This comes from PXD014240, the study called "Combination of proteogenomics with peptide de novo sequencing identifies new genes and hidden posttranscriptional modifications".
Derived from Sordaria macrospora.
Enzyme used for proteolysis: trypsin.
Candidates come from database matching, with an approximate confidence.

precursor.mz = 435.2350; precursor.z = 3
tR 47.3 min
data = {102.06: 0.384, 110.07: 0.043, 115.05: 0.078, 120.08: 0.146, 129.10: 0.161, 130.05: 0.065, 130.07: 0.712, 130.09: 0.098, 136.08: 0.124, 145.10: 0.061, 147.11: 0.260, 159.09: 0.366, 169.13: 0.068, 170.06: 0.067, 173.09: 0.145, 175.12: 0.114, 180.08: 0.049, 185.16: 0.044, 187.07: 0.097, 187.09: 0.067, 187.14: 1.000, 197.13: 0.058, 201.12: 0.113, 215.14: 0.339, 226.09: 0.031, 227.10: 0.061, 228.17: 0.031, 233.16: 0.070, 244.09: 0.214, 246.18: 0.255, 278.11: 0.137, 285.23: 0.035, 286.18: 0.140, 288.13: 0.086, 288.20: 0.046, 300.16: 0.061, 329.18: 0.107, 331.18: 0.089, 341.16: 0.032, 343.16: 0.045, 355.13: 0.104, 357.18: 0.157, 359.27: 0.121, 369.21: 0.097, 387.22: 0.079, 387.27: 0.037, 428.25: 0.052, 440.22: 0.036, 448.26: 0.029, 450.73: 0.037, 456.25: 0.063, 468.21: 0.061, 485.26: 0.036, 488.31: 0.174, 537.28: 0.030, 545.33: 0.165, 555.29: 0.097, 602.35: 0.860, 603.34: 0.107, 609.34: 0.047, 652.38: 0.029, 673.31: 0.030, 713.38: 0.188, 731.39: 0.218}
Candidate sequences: {"TIATWEGGEIVK": 0.99}
PTMs: none
Elemental formula: C59H94N14O19
Calculated mass: 1302.6820 Da
Share of listed intensity explained: 65%
Bond coverage: 9 of 11
Source protein: Alpha-1,4 glucan phosphorylase (SMACR_09126, A0A8S8ZGG3)
Residues: 268-279
Organism: Sordaria macrospora
Precursor neutral mass: 1302.683 Da
Order not fixed by the main ion series: T1-I2, G8-E9
Assigned peaks: 187.14 [a2]; 602.35 [y6]; 102.06 [Imm-E]; 159.09 [Imm-W]; 215.14 [b2]; 147.11 [y1]; 246.18 [y2]; 731.39 [y7]; 244.09 [int EGG]; 713.38 [y7-H2O]; 545.33 [y5]; 129.10 [y1-H2O]; 357.18 [int GGEI]; 173.09 [int AT]; 286.18 [b3]; 359.27 [y3]; 130.09 [y1-NH3]; 555.29 [b5-H2O]; 187.07 [int EG]; 369.21 [b4-H2O]; 288.13 [int TW]; 387.22 [b4]; 115.05 [int GG]; 145.10 [int AT-CO]; 300.16 [int GEI]; 197.13 [b2-H2O]; 450.73 [y8-NH3^2]; 228.17 [y2-H2O]